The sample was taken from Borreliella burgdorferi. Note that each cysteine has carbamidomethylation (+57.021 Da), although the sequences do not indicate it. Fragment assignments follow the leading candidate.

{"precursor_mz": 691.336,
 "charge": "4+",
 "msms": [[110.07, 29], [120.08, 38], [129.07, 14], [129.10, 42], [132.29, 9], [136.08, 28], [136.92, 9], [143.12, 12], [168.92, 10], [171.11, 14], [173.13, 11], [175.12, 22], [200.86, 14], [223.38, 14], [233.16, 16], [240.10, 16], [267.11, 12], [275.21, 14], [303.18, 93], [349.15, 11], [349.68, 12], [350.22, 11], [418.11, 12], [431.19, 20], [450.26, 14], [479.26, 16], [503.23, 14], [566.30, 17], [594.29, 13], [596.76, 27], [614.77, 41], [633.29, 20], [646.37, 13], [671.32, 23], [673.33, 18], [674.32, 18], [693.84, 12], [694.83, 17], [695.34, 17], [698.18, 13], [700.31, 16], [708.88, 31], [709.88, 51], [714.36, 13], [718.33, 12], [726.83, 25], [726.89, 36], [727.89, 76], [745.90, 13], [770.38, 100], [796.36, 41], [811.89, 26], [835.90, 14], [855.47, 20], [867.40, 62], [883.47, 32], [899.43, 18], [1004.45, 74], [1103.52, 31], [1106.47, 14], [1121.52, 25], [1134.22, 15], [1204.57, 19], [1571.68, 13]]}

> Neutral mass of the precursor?
From (m/z − 1.00728) × 4 we get 2761.315 Da.

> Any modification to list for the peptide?
Yes, record oxidation on M13.

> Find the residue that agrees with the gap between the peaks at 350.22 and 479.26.
gap=129.04; residue=glutamate (E); residue mass=129.04

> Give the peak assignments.
175.12 -> y1 +R, 303.18 -> y2 +Q, 633.29 -> y5 +TND, 796.36 -> y6 +Y, 867.40 -> y7 +A, 1004.45 -> y8 +H, 1103.52 -> y9 +V, 1204.57 -> y10 +T, 726.83 -> y12^2+ +M[Oxidation]T, 811.89 -> y14^2+ +GL, 350.22 -> b3 +VLH, 479.26 -> b4 +E, 566.30 -> b5 +S, 770.38 -> b7 +FG, 883.47 -> b8 +I, 694.83 -> y12-CH4SO^2+, 855.47 -> a8, 143.12 -> internal GI-CO, 171.11 -> internal GI, 267.11 -> internal HE, 110.07 -> H immonium, 120.08 -> F immonium, 136.08 -> Y immonium, 695.34 -> y12-CH4SO^2+ 13C

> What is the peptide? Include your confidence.
VLHESFGIEQGLM[Oxidation]TTVHAYTNDQR
Assignment confidence: confident, 99%
Runners-up: none found

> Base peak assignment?
The m/z 770.38 peak is b7, meaning the first 7 residues (VLHESFG), charge 1+.

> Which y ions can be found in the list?
y1, y2, y5, y6, y7, y8, y9, y10, y12 and y14.

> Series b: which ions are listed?
b3, b4, b5, b7 and b8.

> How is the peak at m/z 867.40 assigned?
Peak at m/z 867.40, assigned y7: the last 7 residues (AYTNDQR), charge 1+.